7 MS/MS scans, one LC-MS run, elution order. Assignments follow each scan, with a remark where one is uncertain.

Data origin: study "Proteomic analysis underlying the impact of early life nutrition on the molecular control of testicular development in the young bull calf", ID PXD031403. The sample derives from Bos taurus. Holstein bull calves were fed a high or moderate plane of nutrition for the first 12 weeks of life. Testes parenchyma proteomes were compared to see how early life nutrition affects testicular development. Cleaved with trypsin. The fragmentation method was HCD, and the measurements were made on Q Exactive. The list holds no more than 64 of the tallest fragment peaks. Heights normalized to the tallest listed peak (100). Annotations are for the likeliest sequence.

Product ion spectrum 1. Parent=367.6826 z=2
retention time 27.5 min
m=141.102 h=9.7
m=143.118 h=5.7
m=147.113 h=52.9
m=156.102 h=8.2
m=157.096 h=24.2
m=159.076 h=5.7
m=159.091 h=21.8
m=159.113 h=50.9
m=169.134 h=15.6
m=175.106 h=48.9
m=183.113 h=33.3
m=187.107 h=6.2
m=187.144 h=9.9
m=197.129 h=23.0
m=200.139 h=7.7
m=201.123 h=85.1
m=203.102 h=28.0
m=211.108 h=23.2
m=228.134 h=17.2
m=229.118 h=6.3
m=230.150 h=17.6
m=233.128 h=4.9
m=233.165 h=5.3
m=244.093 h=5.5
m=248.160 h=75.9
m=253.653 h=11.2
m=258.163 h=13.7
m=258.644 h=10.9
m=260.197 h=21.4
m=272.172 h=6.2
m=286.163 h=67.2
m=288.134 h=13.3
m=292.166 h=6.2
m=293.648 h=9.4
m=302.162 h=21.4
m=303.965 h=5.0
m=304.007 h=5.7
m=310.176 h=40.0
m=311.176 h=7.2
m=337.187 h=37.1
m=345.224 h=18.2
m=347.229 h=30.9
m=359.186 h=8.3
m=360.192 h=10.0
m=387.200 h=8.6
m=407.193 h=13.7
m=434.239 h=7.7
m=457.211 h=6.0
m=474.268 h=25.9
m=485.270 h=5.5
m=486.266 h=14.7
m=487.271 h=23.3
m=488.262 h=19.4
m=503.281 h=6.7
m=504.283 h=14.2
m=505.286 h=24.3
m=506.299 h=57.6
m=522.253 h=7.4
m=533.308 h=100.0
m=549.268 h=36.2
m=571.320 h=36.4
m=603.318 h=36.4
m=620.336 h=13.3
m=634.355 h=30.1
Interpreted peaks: no ion series assigned
Best candidate: none found

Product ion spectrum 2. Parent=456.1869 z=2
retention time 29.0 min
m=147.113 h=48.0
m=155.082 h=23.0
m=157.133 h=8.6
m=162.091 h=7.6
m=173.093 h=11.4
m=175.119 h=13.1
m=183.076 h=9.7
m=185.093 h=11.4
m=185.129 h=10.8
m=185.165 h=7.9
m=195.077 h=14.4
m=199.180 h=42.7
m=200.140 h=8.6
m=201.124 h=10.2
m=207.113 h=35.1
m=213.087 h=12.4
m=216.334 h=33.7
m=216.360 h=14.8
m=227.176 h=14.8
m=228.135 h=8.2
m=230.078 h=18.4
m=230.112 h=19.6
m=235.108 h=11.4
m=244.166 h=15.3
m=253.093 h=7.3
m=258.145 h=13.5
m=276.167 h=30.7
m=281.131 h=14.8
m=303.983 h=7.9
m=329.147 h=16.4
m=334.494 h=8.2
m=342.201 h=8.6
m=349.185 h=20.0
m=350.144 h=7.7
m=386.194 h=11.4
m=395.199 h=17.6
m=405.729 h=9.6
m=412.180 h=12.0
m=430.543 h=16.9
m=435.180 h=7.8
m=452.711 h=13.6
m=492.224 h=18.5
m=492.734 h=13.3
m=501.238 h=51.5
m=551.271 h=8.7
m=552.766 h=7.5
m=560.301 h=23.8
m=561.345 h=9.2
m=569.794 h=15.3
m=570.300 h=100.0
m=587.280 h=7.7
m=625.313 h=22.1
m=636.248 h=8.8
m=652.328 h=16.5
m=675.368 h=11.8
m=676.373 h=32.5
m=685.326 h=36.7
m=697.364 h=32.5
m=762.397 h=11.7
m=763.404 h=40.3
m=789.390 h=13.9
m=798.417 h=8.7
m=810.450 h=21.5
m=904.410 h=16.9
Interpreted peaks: no ion series assigned
Best candidate: unassigned

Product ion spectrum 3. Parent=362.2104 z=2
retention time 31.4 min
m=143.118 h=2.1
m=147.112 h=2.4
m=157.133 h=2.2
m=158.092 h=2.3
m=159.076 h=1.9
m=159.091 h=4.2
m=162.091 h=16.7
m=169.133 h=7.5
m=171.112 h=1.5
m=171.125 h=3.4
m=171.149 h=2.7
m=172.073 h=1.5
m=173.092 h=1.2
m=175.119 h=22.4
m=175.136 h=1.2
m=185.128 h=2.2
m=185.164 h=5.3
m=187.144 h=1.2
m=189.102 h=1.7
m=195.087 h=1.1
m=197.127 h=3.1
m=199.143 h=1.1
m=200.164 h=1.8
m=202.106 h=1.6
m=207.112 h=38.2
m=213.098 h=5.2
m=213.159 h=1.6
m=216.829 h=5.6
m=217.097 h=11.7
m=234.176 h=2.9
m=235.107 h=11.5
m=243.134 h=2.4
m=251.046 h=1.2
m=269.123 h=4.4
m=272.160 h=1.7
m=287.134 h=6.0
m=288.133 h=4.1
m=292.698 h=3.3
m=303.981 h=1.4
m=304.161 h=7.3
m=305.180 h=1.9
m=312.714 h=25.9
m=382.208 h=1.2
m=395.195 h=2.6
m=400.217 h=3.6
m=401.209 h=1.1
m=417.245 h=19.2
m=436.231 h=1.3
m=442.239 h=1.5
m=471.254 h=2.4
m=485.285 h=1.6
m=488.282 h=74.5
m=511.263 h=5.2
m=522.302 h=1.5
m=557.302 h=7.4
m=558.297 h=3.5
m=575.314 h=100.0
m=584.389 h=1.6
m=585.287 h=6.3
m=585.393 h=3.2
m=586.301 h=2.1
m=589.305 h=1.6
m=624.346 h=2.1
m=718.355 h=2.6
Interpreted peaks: no ion series assigned
Best candidate: unknown

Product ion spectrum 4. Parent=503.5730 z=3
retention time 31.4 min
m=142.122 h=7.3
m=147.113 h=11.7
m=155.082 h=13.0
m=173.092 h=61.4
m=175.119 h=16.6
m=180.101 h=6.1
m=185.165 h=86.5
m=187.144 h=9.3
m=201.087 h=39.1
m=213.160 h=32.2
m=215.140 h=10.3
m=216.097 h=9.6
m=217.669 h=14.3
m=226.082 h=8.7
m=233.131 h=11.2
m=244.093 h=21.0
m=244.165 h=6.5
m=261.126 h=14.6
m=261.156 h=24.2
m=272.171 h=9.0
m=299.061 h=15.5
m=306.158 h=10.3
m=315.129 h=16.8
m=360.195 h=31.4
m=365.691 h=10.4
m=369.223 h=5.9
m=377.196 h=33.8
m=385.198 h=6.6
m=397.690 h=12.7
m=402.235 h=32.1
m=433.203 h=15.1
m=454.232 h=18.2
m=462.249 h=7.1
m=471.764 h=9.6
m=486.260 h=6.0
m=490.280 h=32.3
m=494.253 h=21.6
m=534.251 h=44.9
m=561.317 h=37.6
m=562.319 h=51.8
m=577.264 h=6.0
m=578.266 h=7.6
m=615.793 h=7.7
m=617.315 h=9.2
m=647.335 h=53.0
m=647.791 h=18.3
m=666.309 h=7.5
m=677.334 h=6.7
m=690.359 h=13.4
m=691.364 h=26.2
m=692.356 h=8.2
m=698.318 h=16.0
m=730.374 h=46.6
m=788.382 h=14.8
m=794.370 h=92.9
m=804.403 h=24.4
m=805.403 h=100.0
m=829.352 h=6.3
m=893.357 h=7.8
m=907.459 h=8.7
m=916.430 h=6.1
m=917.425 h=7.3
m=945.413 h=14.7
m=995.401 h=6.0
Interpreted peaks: no ion series assigned
Best candidate: no reliable match
A peptide near this m/z would explain some peaks: AENEALAMR (2+), giving y1+ 175.119, b2+ 201.087, y2+ 306.158, b3+ 315.129, y3+ 377.196, y4+ 490.280, y5+ 561.317, y6+ 690.359, y7+ 804.403

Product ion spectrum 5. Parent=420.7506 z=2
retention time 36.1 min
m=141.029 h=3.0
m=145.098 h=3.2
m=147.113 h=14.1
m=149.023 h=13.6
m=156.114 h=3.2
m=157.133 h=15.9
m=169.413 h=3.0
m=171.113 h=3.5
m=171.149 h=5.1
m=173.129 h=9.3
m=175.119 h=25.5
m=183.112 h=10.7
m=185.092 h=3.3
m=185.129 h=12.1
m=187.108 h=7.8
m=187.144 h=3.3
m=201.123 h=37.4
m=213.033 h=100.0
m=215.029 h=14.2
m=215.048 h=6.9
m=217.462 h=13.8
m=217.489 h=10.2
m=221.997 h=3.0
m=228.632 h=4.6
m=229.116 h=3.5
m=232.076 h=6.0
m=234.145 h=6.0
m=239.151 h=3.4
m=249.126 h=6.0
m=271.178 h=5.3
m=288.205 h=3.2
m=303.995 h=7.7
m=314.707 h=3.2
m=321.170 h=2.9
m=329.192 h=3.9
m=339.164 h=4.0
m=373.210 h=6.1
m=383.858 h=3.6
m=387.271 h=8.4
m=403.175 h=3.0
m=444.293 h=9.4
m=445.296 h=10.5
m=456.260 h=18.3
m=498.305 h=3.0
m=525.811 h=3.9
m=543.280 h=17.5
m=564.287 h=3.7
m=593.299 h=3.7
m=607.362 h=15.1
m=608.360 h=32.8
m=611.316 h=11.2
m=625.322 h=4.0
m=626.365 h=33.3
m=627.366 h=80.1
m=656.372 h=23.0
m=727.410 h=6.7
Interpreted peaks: no ion series assigned
Best candidate: unassigned

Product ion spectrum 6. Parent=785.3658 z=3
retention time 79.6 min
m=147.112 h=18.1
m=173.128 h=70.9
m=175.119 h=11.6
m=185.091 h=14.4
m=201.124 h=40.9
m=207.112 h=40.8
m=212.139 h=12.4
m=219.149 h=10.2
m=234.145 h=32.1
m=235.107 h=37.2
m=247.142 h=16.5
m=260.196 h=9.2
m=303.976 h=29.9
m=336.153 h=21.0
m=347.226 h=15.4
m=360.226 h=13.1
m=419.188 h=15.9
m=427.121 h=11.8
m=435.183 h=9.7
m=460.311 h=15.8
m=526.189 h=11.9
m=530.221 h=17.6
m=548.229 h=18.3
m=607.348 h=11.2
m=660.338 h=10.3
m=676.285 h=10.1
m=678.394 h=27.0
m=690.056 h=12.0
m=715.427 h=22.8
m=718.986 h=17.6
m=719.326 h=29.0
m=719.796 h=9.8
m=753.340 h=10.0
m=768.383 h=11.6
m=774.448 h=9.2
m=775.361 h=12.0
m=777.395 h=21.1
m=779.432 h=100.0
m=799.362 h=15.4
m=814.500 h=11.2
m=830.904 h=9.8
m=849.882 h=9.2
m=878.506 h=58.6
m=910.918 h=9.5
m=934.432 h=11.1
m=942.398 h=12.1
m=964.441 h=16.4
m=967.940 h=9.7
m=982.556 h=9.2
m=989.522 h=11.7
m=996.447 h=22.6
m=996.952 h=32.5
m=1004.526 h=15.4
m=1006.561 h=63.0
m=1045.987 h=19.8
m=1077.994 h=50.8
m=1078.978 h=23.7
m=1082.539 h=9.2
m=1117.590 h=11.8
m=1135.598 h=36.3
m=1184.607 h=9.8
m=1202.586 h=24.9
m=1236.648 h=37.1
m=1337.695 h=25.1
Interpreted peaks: no ion series assigned
Best candidate: unknown

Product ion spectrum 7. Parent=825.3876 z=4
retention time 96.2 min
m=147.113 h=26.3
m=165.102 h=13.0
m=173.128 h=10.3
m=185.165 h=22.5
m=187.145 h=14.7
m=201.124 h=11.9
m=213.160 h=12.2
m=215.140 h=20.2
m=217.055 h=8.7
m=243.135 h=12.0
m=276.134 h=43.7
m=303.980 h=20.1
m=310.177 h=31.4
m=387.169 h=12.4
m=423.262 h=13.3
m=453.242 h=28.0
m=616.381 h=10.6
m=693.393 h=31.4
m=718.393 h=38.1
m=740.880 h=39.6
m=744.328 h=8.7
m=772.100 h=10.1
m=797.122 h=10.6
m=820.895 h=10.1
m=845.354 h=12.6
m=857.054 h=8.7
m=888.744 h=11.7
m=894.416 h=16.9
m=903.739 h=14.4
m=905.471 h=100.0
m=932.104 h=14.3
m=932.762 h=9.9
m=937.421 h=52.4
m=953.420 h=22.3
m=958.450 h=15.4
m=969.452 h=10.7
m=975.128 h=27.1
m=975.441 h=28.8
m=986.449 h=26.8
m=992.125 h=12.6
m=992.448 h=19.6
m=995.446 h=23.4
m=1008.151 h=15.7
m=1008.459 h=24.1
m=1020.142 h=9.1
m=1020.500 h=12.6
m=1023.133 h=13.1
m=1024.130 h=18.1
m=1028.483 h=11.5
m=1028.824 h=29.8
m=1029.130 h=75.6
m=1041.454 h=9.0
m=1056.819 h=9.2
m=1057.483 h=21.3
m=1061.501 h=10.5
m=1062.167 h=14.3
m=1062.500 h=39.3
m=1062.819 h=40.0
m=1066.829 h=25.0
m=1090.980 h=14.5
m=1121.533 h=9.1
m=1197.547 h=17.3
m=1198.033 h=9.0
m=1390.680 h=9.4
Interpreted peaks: no ion series assigned
Best candidate: no peptide assigned